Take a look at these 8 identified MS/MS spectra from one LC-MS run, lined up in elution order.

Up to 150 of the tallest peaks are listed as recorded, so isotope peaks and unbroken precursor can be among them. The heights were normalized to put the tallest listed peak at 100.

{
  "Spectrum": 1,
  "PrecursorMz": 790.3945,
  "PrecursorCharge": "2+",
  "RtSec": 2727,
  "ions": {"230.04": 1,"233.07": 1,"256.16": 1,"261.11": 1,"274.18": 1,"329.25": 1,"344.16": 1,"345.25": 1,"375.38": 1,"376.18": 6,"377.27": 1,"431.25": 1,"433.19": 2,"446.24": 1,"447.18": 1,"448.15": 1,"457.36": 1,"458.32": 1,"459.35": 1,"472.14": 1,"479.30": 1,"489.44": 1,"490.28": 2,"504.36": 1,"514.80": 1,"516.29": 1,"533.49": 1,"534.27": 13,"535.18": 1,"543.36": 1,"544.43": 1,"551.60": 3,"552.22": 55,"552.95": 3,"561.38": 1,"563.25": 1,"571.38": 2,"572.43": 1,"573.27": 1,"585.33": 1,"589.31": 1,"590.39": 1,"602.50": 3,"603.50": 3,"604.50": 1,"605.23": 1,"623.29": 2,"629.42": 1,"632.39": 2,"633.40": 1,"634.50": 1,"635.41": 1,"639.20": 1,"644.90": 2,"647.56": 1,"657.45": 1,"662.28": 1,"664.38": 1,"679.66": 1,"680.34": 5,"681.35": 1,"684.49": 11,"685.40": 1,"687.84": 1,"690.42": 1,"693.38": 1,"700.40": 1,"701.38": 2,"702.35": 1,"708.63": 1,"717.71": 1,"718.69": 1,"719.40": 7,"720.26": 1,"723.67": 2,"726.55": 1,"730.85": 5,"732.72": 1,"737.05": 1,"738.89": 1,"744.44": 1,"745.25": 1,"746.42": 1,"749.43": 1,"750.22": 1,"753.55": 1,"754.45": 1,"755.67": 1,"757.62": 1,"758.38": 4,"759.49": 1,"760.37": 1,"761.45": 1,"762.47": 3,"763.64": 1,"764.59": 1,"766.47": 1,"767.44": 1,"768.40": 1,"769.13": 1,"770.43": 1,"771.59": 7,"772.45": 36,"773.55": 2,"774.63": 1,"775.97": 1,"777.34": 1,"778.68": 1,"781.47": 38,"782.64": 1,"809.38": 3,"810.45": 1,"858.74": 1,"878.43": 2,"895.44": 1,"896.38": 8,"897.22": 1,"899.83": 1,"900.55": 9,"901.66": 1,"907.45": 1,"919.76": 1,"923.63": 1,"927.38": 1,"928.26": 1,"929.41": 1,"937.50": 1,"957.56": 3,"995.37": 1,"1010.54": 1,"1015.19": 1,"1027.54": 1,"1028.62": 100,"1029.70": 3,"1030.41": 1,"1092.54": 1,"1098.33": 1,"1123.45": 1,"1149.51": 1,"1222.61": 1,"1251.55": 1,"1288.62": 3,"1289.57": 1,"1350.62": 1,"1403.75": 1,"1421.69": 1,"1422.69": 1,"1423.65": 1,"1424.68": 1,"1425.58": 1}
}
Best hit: (tmt)-VQQVSEGAPYN(deam)GT - high, 95%
Theoretical neutral mass: 1578.7729 Da
Precursor error: +1.0 ppm
Bonds covered: 6 of 12
Residues whose order the peaks leave open: V1-V4, P9-Y10, N11-T13
Marked peaks: 552.22 = y5, 623.29 = y6, 680.34 = y7, 809.38 = y8, 896.38 = y9, 684.49 = b4, 771.59 = b5, 900.55 = b6, 957.56 = b7, 1028.62 = b8, 1288.62 = b10, 534.27 = y5-H2O, 781.47 = parent-H2O++, 535.18 = y5-H2O isotope, 681.35 = y7 isotope, 685.40 = b4 isotope, 810.45 = y8 isotope, 897.22 = y9 isotope, 901.66 = b6 isotope, 1029.70 = b8 isotope, 1289.57 = b10 isotope

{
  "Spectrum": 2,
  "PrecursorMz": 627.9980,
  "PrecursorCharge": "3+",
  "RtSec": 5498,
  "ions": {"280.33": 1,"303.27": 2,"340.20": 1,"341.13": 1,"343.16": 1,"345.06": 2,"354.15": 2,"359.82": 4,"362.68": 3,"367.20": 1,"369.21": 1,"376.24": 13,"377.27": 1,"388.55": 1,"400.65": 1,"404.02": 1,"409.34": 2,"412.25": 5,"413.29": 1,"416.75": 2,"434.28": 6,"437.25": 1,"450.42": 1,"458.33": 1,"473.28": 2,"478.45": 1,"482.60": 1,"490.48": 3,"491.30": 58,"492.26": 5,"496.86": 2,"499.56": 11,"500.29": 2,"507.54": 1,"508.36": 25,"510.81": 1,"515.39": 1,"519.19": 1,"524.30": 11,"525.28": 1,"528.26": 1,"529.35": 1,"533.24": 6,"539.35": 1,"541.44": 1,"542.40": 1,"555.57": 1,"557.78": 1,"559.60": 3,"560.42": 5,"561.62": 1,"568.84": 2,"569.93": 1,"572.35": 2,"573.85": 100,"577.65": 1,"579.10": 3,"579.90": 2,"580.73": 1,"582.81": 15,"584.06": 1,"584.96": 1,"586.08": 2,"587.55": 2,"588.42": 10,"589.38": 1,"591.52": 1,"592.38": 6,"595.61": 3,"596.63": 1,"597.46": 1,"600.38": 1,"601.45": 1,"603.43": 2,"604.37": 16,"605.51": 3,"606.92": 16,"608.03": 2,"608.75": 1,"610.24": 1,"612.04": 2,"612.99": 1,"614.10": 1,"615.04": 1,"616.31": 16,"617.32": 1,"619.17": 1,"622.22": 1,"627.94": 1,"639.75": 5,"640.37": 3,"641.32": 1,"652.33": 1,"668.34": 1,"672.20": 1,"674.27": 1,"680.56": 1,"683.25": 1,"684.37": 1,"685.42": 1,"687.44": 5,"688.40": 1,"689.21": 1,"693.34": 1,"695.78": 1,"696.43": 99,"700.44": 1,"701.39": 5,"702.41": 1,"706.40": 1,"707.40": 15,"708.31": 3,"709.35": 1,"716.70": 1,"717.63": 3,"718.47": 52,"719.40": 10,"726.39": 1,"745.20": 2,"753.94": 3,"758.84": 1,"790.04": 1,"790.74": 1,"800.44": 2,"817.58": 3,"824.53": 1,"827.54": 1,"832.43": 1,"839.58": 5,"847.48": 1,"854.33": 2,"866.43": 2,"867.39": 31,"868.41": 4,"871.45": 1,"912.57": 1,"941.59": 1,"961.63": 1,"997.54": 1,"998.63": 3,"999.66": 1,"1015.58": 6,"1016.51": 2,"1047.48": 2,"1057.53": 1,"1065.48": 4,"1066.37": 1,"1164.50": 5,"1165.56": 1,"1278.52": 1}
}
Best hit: (tmt)-N(deam)QSFC(cam)PTVNLDK(tmt) - high, 90%; (tmt)-NQ(deam)SFC(cam)PTVNLDK(tmt) - very low, 10%
The site of the modification is ambiguous.
Theoretical neutral mass: 1880.9708 Da
Precursor error: +0.7 ppm
Bonds covered: 8 of 11
Residues whose order the peaks leave open: N1-S3, P6-T7
Marked peaks, assuming the first: 376.24 = y1, 491.30 = y2, 604.37 = y3, 718.47 = y4, 359.82 = y4++, 817.58 = y5, 409.34 = y5++, 1015.58 = y7, 508.36 = y7++, 588.42 = y8++, 560.42 = b3, 707.40 = b4, 867.39 = b5, 1065.48 = b7, 533.24 = b7++, 1164.50 = b8, 582.81 = b8++, 696.43 = b10++, 753.94 = b11++, 701.39 = y4-NH3, 800.44 = y5-NH3, 499.56 = y7-H2O++, 1047.48 = b7-H2O, 524.30 = b7-H2O++, 573.85 = b8-H2O++, 687.44 = b10-H2O++, 377.27 = y1 isotope, 492.26 = y2 isotope, 605.51 = y3 isotope, 702.41 = y4-NH3 isotope, 708.31 = b4 isotope, 719.40 = y4 isotope, 868.41 = b5 isotope, 1016.51 = y7 isotope, 1066.37 = b7 isotope, 1165.56 = b8 isotope

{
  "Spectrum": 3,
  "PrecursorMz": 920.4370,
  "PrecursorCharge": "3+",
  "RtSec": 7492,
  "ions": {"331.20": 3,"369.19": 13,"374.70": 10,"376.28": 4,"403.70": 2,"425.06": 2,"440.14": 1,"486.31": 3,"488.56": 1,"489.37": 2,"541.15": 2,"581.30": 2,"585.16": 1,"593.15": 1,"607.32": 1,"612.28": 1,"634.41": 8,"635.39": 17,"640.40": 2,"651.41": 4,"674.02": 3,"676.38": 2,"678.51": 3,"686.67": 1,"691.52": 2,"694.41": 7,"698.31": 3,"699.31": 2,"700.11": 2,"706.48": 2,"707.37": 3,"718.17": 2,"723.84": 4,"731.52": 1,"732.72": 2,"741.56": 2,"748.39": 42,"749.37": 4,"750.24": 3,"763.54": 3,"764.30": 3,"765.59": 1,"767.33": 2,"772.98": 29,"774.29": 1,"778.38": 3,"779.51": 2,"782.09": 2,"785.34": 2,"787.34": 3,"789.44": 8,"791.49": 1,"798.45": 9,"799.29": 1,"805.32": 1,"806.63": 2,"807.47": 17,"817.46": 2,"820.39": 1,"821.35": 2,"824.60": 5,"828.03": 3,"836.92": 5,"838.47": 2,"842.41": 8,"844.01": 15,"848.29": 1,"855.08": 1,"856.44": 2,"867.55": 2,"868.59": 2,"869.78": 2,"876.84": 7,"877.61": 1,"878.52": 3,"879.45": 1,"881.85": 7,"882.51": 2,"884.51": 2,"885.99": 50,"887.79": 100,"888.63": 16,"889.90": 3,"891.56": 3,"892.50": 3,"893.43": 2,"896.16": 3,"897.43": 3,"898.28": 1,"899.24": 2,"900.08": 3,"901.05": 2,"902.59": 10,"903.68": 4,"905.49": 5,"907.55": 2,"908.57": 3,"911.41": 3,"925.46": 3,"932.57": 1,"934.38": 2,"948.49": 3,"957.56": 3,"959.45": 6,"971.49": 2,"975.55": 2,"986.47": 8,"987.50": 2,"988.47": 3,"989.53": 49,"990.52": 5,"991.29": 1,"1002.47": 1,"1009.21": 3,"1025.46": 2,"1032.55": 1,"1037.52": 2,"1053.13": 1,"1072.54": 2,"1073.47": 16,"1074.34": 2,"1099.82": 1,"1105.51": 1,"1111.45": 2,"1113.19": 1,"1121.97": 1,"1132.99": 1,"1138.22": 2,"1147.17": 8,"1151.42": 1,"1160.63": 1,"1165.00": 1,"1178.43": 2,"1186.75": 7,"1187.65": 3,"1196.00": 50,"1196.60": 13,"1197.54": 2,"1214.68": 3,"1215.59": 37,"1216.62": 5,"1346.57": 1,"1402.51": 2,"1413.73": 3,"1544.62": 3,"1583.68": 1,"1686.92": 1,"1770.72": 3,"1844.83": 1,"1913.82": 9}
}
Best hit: (tmt)-TPPDTTFPEPTC(cam)LSAS(ph)PPNAPPR - very high, 98%
Theoretical neutral mass: 2758.2876 Da
Precursor error: +0.6 ppm
Bonds covered: 12 of 22
Residues whose order the peaks leave open: P2-D4, P8-E9, P10-T11, A15-S16, P18-A20, P21-R23
Marked peaks: 369.19 = y3, 651.41 = y6, 748.39 = y7, 374.70 = y7++, 986.47 = y9, 1073.47 = y10, 674.02 = y12++, 1544.62 = y14, 772.98 = y14++, 1770.72 = y16, 885.99 = y16++, 959.45 = y17++, 331.20 = b1, 640.40 = b4, 842.41 = b6, 989.53 = b7, 1215.59 = b9, 1413.73 = b11, 707.37 = b11++, 787.34 = b12++, 844.01 = b13++, 1196.00 = b20++, 634.41 = y6-NH3, 817.46 = y8-H3PO4, 897.43 = y8-H2O, 723.84 = y14-H3PO4++, 836.92 = y16-H3PO4++, 698.31 = b11-H2O++, 778.38 = b12-H2O++, 1913.82 = b16-H3PO4, 957.56 = b16-H3PO4++, 1147.17 = b20-H3PO4++, 887.79 = parent-H3PO4+++, 749.37 = y7 isotope, 898.28 = y8-H2O isotope, 987.50 = y9 isotope, 990.52 = b7 isotope, 1074.34 = y10 isotope, 1216.62 = b9 isotope

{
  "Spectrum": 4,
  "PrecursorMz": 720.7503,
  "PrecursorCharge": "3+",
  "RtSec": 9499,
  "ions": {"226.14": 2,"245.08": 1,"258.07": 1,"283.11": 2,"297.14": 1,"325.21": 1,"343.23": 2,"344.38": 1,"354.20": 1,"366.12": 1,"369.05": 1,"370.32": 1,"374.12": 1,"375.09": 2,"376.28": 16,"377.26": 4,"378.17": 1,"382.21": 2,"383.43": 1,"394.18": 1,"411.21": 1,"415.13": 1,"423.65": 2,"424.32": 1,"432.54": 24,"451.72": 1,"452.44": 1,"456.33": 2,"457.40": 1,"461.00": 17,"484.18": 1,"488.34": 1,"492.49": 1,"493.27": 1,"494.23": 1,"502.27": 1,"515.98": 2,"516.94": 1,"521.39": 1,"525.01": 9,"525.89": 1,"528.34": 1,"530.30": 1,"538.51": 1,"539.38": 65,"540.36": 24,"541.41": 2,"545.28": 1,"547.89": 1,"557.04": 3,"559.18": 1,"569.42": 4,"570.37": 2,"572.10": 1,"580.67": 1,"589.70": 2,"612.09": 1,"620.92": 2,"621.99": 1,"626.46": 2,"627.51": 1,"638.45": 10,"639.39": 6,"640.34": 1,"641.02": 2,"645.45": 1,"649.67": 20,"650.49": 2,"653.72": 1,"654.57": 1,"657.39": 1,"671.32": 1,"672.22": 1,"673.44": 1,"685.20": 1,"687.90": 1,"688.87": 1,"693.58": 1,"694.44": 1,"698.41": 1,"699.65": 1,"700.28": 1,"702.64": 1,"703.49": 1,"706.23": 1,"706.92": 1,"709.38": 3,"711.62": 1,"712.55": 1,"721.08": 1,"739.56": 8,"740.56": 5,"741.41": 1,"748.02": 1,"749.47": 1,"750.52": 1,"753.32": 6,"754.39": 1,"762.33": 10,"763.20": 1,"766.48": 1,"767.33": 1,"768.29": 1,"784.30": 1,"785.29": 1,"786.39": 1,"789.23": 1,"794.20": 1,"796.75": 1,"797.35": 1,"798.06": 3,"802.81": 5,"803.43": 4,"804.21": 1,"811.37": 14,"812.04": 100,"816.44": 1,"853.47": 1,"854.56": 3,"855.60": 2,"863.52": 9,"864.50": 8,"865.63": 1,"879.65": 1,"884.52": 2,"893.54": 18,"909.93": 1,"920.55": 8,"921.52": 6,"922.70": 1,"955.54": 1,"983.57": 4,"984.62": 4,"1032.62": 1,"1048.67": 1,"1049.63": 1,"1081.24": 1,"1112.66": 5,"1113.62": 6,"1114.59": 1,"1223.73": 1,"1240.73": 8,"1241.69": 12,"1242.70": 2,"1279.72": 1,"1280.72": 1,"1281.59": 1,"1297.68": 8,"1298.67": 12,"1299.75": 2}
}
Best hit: (tmt)-ILIGIDEEQGPQVYK(tmt) - very high, 99%
Theoretical neutral mass: 2159.2244 Da
Precursor error: +2.2 ppm
Bonds covered: 10 of 14
Cleavage: one end was not made by the enzyme
Residues whose order the peaks leave open: I1-I3, G4-I5, P11-Q12
Marked peaks: 376.28 = y1, 539.38 = y2, 638.45 = y3, 863.52 = y5, 432.54 = y5++, 920.55 = y6, 461.00 = y6++, 525.01 = y7++, 569.42 = b3, 739.56 = b5, 854.56 = b6, 983.57 = b7, 1112.66 = b8, 557.04 = b8++, 1240.73 = b9, 1297.68 = b10, 649.67 = b10++, 762.33 = b12++, 811.37 = b13++, 377.26 = y1 isotope, 540.36 = y2 isotope, 570.37 = b3 isotope, 740.56 = b5 isotope

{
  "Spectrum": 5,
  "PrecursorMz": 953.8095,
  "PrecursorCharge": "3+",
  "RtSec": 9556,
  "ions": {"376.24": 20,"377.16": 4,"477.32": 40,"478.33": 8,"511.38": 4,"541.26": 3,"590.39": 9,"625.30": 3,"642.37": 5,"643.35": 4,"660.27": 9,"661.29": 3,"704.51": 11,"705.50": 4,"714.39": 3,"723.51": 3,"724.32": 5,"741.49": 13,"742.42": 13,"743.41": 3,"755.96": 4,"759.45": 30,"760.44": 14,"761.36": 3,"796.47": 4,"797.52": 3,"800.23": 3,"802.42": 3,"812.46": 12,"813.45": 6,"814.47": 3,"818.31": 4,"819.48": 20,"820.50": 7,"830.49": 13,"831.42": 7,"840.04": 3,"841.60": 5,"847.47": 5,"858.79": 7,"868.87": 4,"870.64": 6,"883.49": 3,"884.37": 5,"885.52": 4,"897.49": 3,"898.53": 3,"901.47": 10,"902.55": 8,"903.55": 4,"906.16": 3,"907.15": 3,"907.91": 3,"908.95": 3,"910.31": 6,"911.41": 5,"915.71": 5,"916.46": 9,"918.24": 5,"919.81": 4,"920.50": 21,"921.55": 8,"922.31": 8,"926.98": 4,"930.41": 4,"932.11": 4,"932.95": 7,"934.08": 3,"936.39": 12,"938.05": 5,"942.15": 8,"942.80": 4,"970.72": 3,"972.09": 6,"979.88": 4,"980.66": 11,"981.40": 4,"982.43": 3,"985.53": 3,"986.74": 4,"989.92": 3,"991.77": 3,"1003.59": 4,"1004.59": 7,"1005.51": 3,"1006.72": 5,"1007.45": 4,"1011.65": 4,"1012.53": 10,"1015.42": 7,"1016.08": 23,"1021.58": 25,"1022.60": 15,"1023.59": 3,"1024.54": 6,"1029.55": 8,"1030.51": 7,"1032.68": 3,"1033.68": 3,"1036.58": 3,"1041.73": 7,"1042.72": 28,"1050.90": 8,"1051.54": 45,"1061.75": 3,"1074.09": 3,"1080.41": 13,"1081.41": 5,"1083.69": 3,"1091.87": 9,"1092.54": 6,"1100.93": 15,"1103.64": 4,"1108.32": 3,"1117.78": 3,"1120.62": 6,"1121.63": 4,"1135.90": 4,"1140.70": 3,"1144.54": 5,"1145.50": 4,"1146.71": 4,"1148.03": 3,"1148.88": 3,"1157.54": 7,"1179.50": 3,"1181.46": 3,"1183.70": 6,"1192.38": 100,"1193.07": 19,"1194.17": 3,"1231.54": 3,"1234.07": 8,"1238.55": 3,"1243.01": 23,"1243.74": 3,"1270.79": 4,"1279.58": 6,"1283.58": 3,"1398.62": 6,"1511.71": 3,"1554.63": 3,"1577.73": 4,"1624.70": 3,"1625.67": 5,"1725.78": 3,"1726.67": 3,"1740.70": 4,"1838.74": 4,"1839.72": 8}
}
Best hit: TSNPFLVAAQDSETDYVTTDNLTK(tmt) - very high, 99%
Theoretical neutral mass: 2858.4025 Da
Precursor error: +1.5 ppm
Bonds covered: 15 of 23
Residues whose order the peaks leave open: T1-L6, E13-Y16
Marked peaks: 376.24 = y1, 477.32 = y2, 590.39 = y3, 704.51 = y4, 819.48 = y5, 920.50 = y6, 1021.58 = y7, 1120.62 = y8, 1050.90 = y17++, 1100.93 = y18++, 660.27 = b6, 759.45 = b7, 830.49 = b8, 901.47 = b9, 1029.55 = b10, 1144.54 = b11, 1231.54 = b12, 1192.38 = b22++, 1243.01 = b23++, 1003.59 = y7-H2O, 1004.59 = y7-NH3, 1103.64 = y8-NH3, 812.46 = b8-H2O, 883.49 = b9-H2O, 1012.53 = b10-NH3, 377.16 = y1 isotope, 478.33 = y2 isotope, 661.29 = b6 isotope, 705.50 = y4 isotope, 760.44 = b7 isotope, 820.50 = y5 isotope, 831.42 = b8 isotope, 921.55 = y6 isotope, 1005.51 = y7-NH3 isotope, 1022.60 = y7 isotope, 1121.63 = y8 isotope, 1145.50 = b11 isotope

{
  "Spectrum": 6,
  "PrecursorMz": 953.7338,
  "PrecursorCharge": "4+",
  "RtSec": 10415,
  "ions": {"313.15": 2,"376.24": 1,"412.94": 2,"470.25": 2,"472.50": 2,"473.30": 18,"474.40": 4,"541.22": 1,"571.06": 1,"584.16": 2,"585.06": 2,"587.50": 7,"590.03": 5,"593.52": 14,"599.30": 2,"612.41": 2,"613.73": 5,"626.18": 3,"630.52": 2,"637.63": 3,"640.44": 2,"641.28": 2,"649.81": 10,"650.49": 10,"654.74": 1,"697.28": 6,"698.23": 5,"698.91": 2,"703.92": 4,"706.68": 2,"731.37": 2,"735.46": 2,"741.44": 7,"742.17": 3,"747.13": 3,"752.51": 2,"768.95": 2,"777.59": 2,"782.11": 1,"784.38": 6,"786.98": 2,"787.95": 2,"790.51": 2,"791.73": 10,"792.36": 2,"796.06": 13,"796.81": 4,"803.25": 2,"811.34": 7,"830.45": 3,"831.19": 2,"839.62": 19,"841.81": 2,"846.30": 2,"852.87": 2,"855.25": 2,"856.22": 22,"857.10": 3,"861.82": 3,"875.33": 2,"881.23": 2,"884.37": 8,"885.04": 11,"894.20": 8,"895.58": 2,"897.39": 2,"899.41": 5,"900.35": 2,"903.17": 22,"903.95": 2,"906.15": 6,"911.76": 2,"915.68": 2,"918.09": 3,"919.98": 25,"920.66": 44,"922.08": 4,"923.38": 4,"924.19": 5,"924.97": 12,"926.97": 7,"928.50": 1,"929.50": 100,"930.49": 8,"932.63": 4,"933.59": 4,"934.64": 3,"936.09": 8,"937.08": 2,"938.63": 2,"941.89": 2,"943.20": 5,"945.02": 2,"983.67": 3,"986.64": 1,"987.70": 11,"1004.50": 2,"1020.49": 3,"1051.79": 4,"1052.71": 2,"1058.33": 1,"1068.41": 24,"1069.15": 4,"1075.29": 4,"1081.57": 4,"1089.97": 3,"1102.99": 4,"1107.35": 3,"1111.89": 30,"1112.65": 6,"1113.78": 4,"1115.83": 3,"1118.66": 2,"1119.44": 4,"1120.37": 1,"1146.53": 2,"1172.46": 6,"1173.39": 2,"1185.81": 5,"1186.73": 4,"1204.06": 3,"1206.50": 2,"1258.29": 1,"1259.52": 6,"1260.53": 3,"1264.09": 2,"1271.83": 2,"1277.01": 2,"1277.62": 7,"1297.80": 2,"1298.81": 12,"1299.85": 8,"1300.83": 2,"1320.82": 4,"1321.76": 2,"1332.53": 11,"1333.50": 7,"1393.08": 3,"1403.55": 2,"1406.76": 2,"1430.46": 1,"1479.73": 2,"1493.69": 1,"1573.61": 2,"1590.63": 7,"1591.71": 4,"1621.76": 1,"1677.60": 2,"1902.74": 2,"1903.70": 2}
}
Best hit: (tmt)-K(tmt)PSLVSDLPWEGAAPQSPSFSGSEDSGS(ph)PK(tmt) - high, 95%
Theoretical neutral mass: 3810.8962 Da
Precursor error: +2.6 ppm
Bonds covered: 15 of 29
Residues whose order the peaks leave open: P2-V5, S6-D7, P9-W10, G12-A13, A14-Q16, P18-F20, G22-E24, G27-S28, P29-K30
Marked peaks: 473.30 = y2, 697.28 = y4, 784.38 = y5, 899.41 = y6, 1172.46 = y9, 1259.52 = y10, 1590.63 = y13, 796.06 = y13++, 1677.60 = y14, 839.62 = y14++, 987.70 = y17++, 587.50 = b1, 983.67 = b5, 1185.81 = b7, 593.52 = b7++, 1298.81 = b8, 649.81 = b8++, 791.73 = b10++, 856.22 = b11++, 919.98 = b13++, 1068.41 = b16++, 1111.89 = b17++, 1320.82 = b21++, 599.30 = y4-H3PO4, 790.51 = y14-H3PO4++, 884.37 = b12++ or b4, 903.17 = y16-H3PO4++ or y15++, 929.50 = parent-H3PO4++++, 474.40 = y2 isotope, 900.35 = y6 isotope, 1173.39 = y9 isotope, 1186.73 = b7 isotope, 1260.53 = y10 isotope, 1299.85 = b8 isotope, 1591.71 = y13 isotope

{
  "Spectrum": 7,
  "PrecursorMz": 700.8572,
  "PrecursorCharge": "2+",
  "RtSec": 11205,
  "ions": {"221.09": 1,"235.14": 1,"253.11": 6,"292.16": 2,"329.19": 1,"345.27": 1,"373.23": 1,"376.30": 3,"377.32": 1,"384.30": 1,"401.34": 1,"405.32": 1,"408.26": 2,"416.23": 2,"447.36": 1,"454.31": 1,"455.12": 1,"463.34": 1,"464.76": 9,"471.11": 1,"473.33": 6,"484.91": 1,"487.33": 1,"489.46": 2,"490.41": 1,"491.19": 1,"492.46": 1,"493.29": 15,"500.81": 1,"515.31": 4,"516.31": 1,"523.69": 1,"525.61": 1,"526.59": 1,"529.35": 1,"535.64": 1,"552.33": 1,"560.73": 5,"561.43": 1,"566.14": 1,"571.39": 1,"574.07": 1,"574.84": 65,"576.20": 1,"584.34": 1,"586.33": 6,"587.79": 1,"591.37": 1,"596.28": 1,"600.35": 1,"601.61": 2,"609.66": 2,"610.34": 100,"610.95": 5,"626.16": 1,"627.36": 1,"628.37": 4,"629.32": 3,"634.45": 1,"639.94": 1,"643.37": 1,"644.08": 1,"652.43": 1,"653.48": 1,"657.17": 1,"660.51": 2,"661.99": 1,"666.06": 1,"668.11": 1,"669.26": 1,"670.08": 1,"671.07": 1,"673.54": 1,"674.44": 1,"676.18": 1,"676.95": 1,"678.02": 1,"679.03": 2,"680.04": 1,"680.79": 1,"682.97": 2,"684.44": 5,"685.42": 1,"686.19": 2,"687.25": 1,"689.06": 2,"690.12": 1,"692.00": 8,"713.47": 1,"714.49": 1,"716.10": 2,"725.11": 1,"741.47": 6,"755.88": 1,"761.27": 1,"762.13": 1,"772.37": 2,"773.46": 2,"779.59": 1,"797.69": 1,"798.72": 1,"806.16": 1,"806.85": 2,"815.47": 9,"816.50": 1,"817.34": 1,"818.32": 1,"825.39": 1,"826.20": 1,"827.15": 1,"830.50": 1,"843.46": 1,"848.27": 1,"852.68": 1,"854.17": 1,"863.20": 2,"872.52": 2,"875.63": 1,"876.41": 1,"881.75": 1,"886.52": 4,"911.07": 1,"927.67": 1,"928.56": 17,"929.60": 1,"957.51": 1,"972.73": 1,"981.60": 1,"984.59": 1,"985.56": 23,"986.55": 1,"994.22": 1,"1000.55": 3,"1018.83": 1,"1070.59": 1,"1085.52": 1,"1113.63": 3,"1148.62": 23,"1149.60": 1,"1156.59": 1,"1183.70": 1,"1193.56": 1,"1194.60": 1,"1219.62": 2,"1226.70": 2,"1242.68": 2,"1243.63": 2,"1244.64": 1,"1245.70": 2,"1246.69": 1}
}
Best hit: (tmt)-DAVNWLGYAY - very high, 98%
Theoretical neutral mass: 1399.6975 Da
Precursor error: +1.7 ppm
Bonds covered: 5 of 9
Cleavage: one end was not made by the enzyme
Residues whose order the peaks leave open: D1-V3, G7-Y8, A9-Y10
Marked peaks: 253.11 = y2, 473.33 = y4, 586.33 = y5, 772.37 = y6, 886.52 = y7, 515.31 = b3, 815.47 = b5, 928.56 = b6, 1148.62 = b8, 985.56 = y8 or b7, 692.00 = parent-H2O++, 516.31 = b3 isotope, 816.50 = b5 isotope, 929.60 = b6 isotope, 1149.60 = b8 isotope

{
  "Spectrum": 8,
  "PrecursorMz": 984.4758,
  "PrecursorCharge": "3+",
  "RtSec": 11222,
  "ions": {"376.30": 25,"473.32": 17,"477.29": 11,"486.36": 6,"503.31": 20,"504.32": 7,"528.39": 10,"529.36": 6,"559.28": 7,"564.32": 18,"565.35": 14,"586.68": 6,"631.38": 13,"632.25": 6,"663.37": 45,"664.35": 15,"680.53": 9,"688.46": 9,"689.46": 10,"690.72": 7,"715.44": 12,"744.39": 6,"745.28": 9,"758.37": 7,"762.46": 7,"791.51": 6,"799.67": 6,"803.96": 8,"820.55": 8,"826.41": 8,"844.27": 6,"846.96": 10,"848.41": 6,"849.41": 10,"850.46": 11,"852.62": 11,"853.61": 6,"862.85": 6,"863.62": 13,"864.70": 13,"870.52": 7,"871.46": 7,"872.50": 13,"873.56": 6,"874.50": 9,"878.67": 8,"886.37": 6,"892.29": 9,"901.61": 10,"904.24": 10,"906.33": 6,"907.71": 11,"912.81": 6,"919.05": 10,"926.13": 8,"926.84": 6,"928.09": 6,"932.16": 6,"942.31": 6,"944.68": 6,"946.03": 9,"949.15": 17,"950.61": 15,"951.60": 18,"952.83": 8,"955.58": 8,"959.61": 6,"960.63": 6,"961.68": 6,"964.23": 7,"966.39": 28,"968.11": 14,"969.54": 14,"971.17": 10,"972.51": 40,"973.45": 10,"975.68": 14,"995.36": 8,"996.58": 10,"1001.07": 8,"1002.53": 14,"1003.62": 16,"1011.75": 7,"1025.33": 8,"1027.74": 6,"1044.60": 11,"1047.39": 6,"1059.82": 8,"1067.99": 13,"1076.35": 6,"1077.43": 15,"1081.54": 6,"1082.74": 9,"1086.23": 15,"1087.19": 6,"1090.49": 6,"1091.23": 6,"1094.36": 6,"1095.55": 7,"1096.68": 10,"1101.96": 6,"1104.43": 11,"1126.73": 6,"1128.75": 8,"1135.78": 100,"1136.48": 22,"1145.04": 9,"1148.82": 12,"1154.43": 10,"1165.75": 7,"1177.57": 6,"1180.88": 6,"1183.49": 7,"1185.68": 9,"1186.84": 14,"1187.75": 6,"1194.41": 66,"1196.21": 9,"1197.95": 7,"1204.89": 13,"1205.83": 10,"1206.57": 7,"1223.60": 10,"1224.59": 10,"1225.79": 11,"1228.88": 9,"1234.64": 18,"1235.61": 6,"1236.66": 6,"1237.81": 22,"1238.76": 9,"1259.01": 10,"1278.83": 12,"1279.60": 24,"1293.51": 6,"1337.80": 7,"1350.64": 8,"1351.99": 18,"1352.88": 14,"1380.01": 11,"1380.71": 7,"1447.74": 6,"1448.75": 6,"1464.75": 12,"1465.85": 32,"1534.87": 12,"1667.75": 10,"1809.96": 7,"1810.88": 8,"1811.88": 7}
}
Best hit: (tmt)-ETVGVDATTMDTDC(cam)GSMSTVVSTK(tmt) selected as M+1 - very high, 99%
Theoretical neutral mass: 2949.4023 Da
Bonds covered: 14 of 23
Residues whose order the peaks leave open: E1-V3, G4-V5, D6-A7, T9-M10, D11-C14, G15-S16
Marked peaks: 376.30 = y1, 477.29 = y2, 564.32 = y3, 663.37 = y4, 762.46 = y5, 950.61 = y7, 1081.54 = y8, 1225.79 = y10, 559.28 = b3, 715.44 = b5, 901.61 = b7, 1002.53 = b8, 1234.64 = b10, 1001.07 = b17++, 1044.60 = b18++, 1194.41 = b21++, 1135.78 = b20-H2O++, 863.62 = y6 or b14++, 664.35 = y4 isotope, 1235.61 = b10 isotope

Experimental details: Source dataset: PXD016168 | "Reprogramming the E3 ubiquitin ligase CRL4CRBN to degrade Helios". Sampled organism(s): Homo sapiens. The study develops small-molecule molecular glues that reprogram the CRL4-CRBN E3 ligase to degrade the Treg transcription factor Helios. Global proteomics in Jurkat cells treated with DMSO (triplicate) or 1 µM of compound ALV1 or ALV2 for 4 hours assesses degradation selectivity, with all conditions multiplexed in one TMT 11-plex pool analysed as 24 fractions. Urea lysis, reduction/alkylation, methanol/chloroform precipitation, LysC/trypsin digestion, TMT 11-plex labelling, high-pH reversed-phase fractionation into 24 pooled fractions; nanoLC 190 min gradient on Orbitrap Fusion Lumos. Recorded for this sample: run type: fraction series; strain: Jurkat; material: cells; health: T-cell acute lymphoblastic leukemia cell line; time: 4 hours; tmt channels: vehicle (DMSO) x3, ALV1 1 µM, ALV2 1 µM; fraction: 3. The digestion used trypsin. MS2 spectra: CID, acquired on Orbitrap Fusion Lumos. The fragment scans are low resolution (about ±0.5 m/z).